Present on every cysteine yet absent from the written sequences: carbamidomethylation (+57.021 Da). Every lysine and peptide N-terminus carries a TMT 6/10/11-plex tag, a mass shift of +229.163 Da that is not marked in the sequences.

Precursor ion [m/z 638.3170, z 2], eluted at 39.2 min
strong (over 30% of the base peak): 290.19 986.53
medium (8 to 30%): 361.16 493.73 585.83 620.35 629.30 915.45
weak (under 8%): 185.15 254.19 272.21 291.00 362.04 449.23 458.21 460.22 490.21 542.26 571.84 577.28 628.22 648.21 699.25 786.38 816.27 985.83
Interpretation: ETPAASEAPSS (prob. 0.99)
Modified residues: only the fixed ones | Theoretical neutral mass: 1274.6193 Da | Taxon: Mus musculus | Order taken from the database: E1-T2, P3-A4, P9-S11
Ions assigned: 272.21 is y3-H2O, 290.19 is y3, 361.16 is y4, 362.04 is y4 M+1, 460.22 is b2, 490.21 is y5, 577.28 is y6, 628.22 is b4, 629.30 is parent-H2O^2, 699.25 is b5, 786.38 is b6, 816.27 is y9, 915.45 is b7, 986.53 is b8

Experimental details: This sample is of Mus musculus origin. Protease for the digest: trypsin. Precursor fragmentation: CID. Fragment m/z values are accurate only to about 0.5.